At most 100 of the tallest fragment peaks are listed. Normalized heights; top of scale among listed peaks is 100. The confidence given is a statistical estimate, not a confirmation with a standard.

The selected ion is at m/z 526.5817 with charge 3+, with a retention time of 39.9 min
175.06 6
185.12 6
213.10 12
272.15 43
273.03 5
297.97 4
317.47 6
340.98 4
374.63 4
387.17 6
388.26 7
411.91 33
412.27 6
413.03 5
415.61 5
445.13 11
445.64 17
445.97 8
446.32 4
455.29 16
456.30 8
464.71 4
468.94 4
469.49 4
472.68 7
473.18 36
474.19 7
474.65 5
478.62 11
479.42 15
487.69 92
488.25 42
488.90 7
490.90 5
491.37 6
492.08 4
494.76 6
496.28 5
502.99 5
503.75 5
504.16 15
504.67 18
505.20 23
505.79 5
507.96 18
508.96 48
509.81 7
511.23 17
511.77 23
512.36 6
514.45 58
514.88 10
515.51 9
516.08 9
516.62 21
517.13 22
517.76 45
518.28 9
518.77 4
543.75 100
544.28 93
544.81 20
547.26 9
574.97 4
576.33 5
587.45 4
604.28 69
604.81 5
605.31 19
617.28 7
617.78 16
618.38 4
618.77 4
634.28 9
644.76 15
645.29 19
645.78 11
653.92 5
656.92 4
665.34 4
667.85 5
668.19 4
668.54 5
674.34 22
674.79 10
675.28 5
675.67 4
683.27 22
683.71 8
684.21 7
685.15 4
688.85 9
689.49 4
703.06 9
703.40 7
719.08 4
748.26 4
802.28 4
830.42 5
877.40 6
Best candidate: IVEYVPENSC[+57.0215]DPR
Confidence: confident
Alternative assignments: none close
Modifications: carbamidomethylation on C10
Chemical formula: C67H104N18O24S
Calculated mass: 1576.7192 Da
Intensity explained: 27%
Neutral mass: 1576.723 Da
Order not fixed by the main ion series: I1-V2, E3-Y4
Peak assignments: 175.06: y1 | 213.10: b2 | 272.15: y2 | 387.17: y3 | 473.18: b8²⁺ | 487.69: y8²⁺ | 505.20: b4 | 516.62: b9²⁺ | 547.26: y4 | 604.28: b5 | 634.28: y5 | 644.76: b11-H2O²⁺ | 683.27: y11²⁺ or b6-H2O | 748.26: y6 | 830.42: b7 | 877.40: y7

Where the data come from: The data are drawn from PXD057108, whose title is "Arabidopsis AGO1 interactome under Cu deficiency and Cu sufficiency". Biological source: Arabidopsis thaliana. The sample: strain: Col-0; material: seedlings; time: 12 days growth; extract: Strep-Tactin affinity purification of TST-AGO1 complexes. Proteolysis was carried out with trypsin. Instrument = Orbitrap Fusion; fragmentation = CID. Fragment tolerance: 0.5 m/z.